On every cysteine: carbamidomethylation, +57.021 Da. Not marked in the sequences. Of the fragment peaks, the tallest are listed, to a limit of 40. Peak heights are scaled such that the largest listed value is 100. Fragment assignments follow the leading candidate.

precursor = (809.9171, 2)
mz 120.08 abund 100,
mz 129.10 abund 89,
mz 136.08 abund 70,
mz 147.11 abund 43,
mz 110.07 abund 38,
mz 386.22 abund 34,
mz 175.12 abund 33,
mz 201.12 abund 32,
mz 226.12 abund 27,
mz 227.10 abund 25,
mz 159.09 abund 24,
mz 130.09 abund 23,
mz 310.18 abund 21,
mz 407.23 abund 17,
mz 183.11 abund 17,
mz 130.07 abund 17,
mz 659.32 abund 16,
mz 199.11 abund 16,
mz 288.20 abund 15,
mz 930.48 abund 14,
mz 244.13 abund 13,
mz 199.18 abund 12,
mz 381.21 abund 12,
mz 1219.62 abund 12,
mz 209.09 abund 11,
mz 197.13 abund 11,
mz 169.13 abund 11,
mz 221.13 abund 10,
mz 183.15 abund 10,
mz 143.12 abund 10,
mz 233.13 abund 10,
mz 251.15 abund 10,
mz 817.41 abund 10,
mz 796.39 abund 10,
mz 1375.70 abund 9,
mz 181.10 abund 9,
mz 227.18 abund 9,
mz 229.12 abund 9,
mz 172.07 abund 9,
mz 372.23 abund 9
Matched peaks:
147.11  y1 +K
310.18  y2 +Y
381.21  y3 +A
659.32  y5 +FM
1219.62  y10
1375.70  y12 +GV
244.13  b2 +DK
129.10  y1-18
130.09  y1-17
226.12  b2-18
227.10  b2-17
120.08  imm(F)
136.08  imm(Y)
Shortlist:
  DKGVNSFLVFMAYK | very likely, 90%
PTMs: none; Chemical formula: C76H115N17O20S; Calculated monoisotopic mass: 1617.8225 Da; Intensity explained: 52%; Protein match: Dihydropyrimidinase like 4 (DPYSL4, G1TQI2); Protein's organism: Oryctolagus cuniculus; Measured neutral mass: 1617.820 Da

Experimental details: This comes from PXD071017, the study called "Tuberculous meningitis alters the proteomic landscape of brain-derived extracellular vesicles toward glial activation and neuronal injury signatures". Sample organism: Oryctolagus cuniculus. Experimental condition: material: brain-derived extracellular vesicles. The digest was prepared with trypsin. Mass spectrometer used: Orbitrap Exploris 240.